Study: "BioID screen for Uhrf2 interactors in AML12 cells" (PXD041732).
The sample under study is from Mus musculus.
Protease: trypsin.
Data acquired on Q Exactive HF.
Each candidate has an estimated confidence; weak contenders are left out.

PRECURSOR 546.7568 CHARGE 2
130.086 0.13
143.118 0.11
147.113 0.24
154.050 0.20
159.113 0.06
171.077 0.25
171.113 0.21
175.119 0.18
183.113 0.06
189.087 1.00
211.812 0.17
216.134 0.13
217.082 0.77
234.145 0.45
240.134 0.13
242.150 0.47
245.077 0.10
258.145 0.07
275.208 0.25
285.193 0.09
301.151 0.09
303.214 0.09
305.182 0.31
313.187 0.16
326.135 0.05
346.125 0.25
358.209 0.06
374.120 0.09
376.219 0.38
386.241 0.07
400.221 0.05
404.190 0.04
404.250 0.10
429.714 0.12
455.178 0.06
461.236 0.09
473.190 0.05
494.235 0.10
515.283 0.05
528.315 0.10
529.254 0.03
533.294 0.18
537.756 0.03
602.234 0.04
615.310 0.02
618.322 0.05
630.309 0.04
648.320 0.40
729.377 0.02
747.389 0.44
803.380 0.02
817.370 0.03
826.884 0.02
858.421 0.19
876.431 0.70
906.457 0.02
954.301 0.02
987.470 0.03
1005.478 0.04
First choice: SEEVDEEKK, probability 99%
Formula: C44H73N11O21 | Error: +0.7 ppm | Share of listed intensity explained: 56% | Bond coverage: 8 of 8 | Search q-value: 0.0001 | Neutral mass: 1091.499 Da
Peak annotations:
130.086 0.13 "y1-NH3"
143.118 0.11 "?"
147.113 0.24 "y1"
154.050 0.20 "?"
159.113 0.06 "?"
171.077 0.25 "?"
171.113 0.21 "?"
175.119 0.18 "?"
183.113 0.06 "?"
189.087 1.00 "a2"
211.812 0.17 "?"
216.134 0.13 "?"
217.082 0.77 "b2"
234.145 0.45 "?"
240.134 0.13 "?"
242.150 0.47 "?"
245.077 0.10 "int(DE)"
258.145 0.07 "y4-H2O^2"
275.208 0.25 "y2"
285.193 0.09 "?"
301.151 0.09 "?"
303.214 0.09 "?"
305.182 0.31 "?"
313.187 0.16 "?"
326.135 0.05 "?"
346.125 0.25 "b3"
358.209 0.06 "?"
374.120 0.09 "int(DEE)"
376.219 0.38 "?"
386.241 0.07 "y3-H2O"
400.221 0.05 "?"
404.190 0.04 "?"
404.250 0.10 "y3"
429.714 0.12 "y7-H2O^2"
455.178 0.06 "?"
461.236 0.09 "?"
473.190 0.05 "int(EEVD)"
494.235 0.10 "y8-H2O^2"
515.283 0.05 "y4-H2O"
528.315 0.10 "?"
529.254 0.03 "?"
533.294 0.18 "y4"
537.756 0.03 "parent-H2O^2"
602.234 0.04 "?"
615.310 0.02 "?"
618.322 0.05 "?"
630.309 0.04 "y5-H2O"
648.320 0.40 "y5"
729.377 0.02 "y6-H2O"
747.389 0.44 "y6"
803.380 0.02 "?"
817.370 0.03 "?"
826.884 0.02 "?"
858.421 0.19 "y7-H2O"
876.431 0.70 "y7"
906.457 0.02 "?"
954.301 0.02 "?"
987.470 0.03 "y8-H2O"
1005.478 0.04 "y8"